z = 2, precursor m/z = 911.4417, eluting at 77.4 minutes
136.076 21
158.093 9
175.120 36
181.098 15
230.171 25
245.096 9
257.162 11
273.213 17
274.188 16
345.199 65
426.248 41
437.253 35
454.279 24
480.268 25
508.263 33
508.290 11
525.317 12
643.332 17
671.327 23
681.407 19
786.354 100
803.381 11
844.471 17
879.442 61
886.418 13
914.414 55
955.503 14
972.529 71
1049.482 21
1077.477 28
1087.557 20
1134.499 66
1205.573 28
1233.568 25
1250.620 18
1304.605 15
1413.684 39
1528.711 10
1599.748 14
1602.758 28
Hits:
1. (tmt)-DYYDQYGVAPM(ox)VR 99%
Elemental formula: C79[13C]4H121N18[15N]O25S | Explained intensity: 83% | Cleavages seen: 11 of 12 | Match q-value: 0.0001 | Protein's organism: Desulfitobacterium hafniense | Measured neutral mass: 1820.869 Da | Stretches of unproven order: P10-M11
Peaks accounted for:
136.076	immonium Y
158.093	y1-NH3
175.120	y1
230.171	cleaved tag
245.096	int PM(ox)
257.162	y2-NH3
274.188	y2
345.199	b1
454.279	y4-CH4SO
480.268	a2
508.263	b2
525.317	y5-CH4SO
643.332	a3
671.327	b3
681.407	y7-CH4SO
786.354	b4
844.471	y8-CH4SO
879.442	precursor-CH4SO++
886.418	a5
914.414	b5
972.529	y9-CH4SO
1049.482	a6
1077.477	b6
1087.557	y10-CH4SO
1134.499	b7
1205.573	a8
1233.568	b8
1250.620	y11-CH4SO
1304.605	b9
1413.684	y12-CH4SO

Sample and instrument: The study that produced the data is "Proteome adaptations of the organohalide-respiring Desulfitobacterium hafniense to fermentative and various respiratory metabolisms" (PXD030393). The sample was taken from Desulfitobacterium hafniense DCB-2. Conditions of this sample: strain: DCB-2; material: cells; extract: OFF-Gel peptide fraction; fraction: 01. The enzyme used for digestion was trypsin. The peptide ions were fragmented by HCD; the mass spectrometer was Orbitrap Fusion Lumos.